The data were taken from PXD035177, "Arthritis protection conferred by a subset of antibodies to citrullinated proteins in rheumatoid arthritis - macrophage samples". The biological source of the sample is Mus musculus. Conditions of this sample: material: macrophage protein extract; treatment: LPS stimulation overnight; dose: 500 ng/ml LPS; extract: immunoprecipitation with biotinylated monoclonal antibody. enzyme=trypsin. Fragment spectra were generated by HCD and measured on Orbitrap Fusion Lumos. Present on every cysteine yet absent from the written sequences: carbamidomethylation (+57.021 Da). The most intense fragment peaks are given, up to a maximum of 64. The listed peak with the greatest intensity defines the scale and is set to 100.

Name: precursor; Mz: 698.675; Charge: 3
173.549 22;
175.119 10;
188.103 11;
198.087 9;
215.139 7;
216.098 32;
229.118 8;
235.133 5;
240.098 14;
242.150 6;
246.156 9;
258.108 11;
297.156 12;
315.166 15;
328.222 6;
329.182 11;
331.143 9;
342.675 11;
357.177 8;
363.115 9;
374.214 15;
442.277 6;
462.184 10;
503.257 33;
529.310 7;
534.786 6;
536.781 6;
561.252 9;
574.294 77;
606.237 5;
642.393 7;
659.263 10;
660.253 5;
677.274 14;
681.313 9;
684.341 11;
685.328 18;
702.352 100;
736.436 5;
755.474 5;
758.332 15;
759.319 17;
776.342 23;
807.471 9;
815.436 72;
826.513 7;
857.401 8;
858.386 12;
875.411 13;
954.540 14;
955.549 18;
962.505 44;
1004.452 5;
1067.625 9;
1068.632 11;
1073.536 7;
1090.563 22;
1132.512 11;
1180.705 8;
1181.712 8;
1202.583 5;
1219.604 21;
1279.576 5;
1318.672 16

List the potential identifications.
  NTVMCAVVEQFLQAEQAR (confidence 99%)

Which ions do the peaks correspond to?
702.352 → y6
574.294 → y5
815.436 → y7
962.505 → y8
503.257 → y4
216.098 → b2
776.342 → b7
1090.563 → y9
1219.604 → y10
685.328 → y6-NH3
759.319 → b7-NH3
1318.672 → y11
758.332 → b7-H2O
374.214 → y3
315.166 → b3
677.274 → b6
240.098 → internal EQ-H2O
875.411 → b8
858.386 → b8-NH3
297.156 → b3-H2O
1132.512 → b10
684.341 → y6-H2O
188.103 → a2
342.675 → y6-H2O^2
258.108 → internal EQ
462.184 → internal VMCA
175.119 → y1
659.263 → b6-H2O
363.115 → internal MCA
246.156 → y2
198.087 → b2-H2O
331.143 → internal CAV
229.118 → internal VE
857.401 → b8-H2O
357.177 → internal VEQ
1073.536 → y9-NH3
242.150 → internal LQ
536.781 → y9-H2O^2
1279.576 → b11
1202.583 → y10-NH3
1004.452 → b9
660.253 → b6-NH3
606.237 → b5